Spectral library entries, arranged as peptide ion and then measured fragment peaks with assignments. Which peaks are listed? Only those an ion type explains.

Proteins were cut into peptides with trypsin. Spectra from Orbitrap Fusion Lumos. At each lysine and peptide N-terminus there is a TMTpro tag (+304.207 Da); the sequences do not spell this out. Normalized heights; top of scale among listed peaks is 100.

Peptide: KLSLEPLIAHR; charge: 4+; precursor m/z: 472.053
110.071	3	immonium H
175.118	15	y1
183.149	11	int. PL-CO
209.103	3	int. AH
211.144	7	int. PL
243.133	1	int. LE
248.653	4	y4(2+)
295.151	6	y2-NH3
312.177	9	y2
353.721	12	y6(2+)
366.188	5	y3-NH3
369.262	20	b1(2+)
383.214	44	y3
425.803	20	b2(2+)
460.314	31	b3-H2O(2+)
469.320	92	b3(2+)
479.272	4	y4-NH3
496.298	61	y4
516.856	7	b4-H2O(2+)
525.862	54	b4(2+)
590.383	100	b5(2+)
609.382	22	y5
638.909	7	b6(2+)
686.443	1	b7-H2O(2+)
689.410	3	y6-NH3
695.450	7	b7(2+)
706.434	37	y6
817.464	2	y7-H2O
835.476	2	y7
1179.765	1	b5
Estimated confidence: 0.99

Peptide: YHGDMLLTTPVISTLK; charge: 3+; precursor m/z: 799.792
169.133	12	int. PV-CO
197.128	17	int. PV
280.165	2	int. TPV-H2O
298.175	6	int. TPV
305.214	5	whole tag
310.212	8	int. PVI
389.195	86	b4(2+)
397.245	4	int. PVIS
451.319	56	y1
454.715	100	b5(2+)
468.276	8	b1
511.257	70	b6(2+)
564.403	28	y2
567.799	27	b7(2+)
605.335	7	b2
609.317	38	b8-H2O(2+)
659.841	10	b9-H2O(2+)
665.450	22	y3
708.368	5	b10-H2O(2+)
734.472	5	y4-H2O
752.482	54	y4
777.383	14	b4
865.564	24	y5
908.423	12	b5
964.635	3	y6
993.514	4	a6
1021.508	20	b6
1061.685	29	y7
1134.592	15	b7
1162.729	3	y8
1217.628	6	b8-H2O
1235.639	2	b8
1236.647	3	b8 M+1
1263.783	3	y9
1318.672	3	b9-H2O
1336.680	2	b9
Estimated confidence: 0.99

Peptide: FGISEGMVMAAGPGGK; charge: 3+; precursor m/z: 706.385
155.081	6	int. GP
203.085	4	int. MA
203.121	2	int. MV-CO
217.082	3	int. SE
231.116	5	int. MV
274.103	7	int. SEG
274.122	2	int. MAA
305.214	9	whole tag
331.711	58	y4(2+)
360.222	13	y5(2+)
424.287	6	a1
451.320	21	y1
452.284	20	b1
508.341	26	y2
509.304	9	b2
565.363	55	y3
594.392	6	a3
622.388	34	b3
662.415	78	y4
691.408	6	b4-H2O
709.421	10	b4
719.437	67	y5
790.473	22	y6
820.454	3	b5-H2O
838.461	11	b5
861.509	10	y7
877.475	2	b6-H2O
895.484	100	b6
992.553	4	y8
998.529	9	a7
1008.515	3	b7-H2O
1026.524	72	b7
1097.599	3	a8
1125.593	27	b8
1327.673	3	b10
1328.677	4	b10 M+1
Estimated confidence: 0.99

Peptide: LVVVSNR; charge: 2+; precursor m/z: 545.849
175.119	53	y1
272.135	25	y2-NH3
289.163	9	y2
305.214	17	whole tag
359.167	23	y3-NH3
376.194	18	y3
390.304	18	a1
418.298	58	b1
458.234	9	y4-NH3
475.261	19	y4
517.367	91	b2
536.842	22	p-H2O(2+)
537.335	20	p-NH3(2+)
557.302	8	y5-NH3
574.329	24	y5
616.435	100	b3
673.398	50	y6
715.503	48	b4
784.526	11	b5-H2O
802.540	12	b5
Estimated confidence: 0.99

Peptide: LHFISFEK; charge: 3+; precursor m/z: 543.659
110.071	28	immonium H
120.081	59	immonium F
278.182	100	b2(2+)
305.214	14	whole tag
351.716	33	b3(2+)
390.303	13	a1
408.257	5	b4(2+)
418.298	78	b1
442.769	19	b5-H2O(2+)
451.319	42	y1
451.773	6	b5(2+)
527.362	17	a2
555.357	92	b2
562.350	6	y2-H2O
580.362	30	y2
674.430	8	a3
702.424	12	b3
727.428	18	y3
814.462	42	y4
Estimated confidence: 0.99